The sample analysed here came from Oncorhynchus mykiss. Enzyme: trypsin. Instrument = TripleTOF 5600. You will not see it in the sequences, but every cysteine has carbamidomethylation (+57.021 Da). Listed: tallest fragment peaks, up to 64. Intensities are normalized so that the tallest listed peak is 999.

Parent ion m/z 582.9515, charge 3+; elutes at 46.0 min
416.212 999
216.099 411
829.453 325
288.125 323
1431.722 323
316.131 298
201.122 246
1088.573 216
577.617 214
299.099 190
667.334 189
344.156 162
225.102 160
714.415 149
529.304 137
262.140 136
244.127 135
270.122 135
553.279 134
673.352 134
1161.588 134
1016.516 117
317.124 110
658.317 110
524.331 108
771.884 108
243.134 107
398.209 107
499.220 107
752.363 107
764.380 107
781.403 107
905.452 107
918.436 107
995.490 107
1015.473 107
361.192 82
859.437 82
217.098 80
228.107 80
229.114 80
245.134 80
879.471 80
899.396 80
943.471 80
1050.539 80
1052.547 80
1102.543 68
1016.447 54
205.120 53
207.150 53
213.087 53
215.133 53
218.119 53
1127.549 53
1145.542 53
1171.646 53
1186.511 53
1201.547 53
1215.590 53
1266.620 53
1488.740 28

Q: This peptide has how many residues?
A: Residues: 15.

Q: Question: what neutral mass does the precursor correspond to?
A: 1745.833 Da, where the mass equals 3 times (m/z − 1.00728).

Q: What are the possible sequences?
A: WEVEDMKDGKLPGDK (99%)

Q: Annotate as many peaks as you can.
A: y2 +DK at 262.140 | y4 +PG at 416.212 | y5 +L at 529.304 | y7 +GK at 714.415 | y8 +D at 829.453 | y10 +MK at 1088.573 | y13 +VED at 1431.722 | b2 +WE at 316.131 | y2-H2O at 244.127 | y4-H2O at 398.209 | y12-NH3++ at 658.317 | y14-H2O++ at 771.884

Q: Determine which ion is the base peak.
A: The annotation at m/z 416.212 is y4, which stands for the last 4 residues (PGDK), charge 1+.

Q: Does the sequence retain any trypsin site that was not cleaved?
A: Missed after K7 and K10; count 2.

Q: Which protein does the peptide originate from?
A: Calnexin (A0A8C7UW30), residues 122 to 136; the same sequence is also encoded elsewhere (other genes: 3).

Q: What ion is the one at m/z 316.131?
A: The ion b2 gives the peak at m/z 316.131; it corresponds to the first 2 residues (WE), charge 1+.